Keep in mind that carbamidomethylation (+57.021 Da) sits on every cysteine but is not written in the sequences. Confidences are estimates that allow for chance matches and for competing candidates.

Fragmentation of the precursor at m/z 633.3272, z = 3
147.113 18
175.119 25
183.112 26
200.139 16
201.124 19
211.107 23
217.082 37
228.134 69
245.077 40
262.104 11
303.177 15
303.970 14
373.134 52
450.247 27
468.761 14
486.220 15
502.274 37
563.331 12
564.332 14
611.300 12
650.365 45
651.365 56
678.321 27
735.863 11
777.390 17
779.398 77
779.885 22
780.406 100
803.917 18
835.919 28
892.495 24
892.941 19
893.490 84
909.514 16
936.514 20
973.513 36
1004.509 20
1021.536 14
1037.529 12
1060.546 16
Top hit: LNLSCIHSPVVNELM[Oxidation]R - 99%
Modifications: oxidation on M15 | Molecular formula: C80H136N24O25S2 | Calculated mass: 1896.9550 Da | Precursor error: +2.5 ppm | Intensity explained: 28% | Protein: Nucleolar protein 58 (NOP58, A0AAA9S0J8) | Species: Bos taurus | Observed mass: 1896.960 Da | Order taken from the database: L3-S4, C5-H7, P9-V10, N12-M15
Ions assigned:
y1: 175.119
a2: 200.139
b2-NH3: 211.107
b2: 228.134
y5: 678.321
y12 2+: 735.863
y6: 777.390
y14-CH4SO 2+: 803.917
y14 2+: 835.919
y15 2+: 892.941
y8-CH4SO: 909.514
y8: 973.513
y9: 1060.546
Likely co-fragmented peptide: DEQLESLFQR (2+), giving b2 245.077, y2 303.177, b3 373.134, y3 450.247, b4 486.220, y4 563.331, y5 650.365, y7 892.495

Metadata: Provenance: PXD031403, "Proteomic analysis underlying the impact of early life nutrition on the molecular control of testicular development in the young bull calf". The sample was taken from Bos taurus. The sample: material: testes parenchyma. Peptides were produced with trypsin as the protease. Peptides were fragmented with HCD and the spectra were recorded on Q Exactive.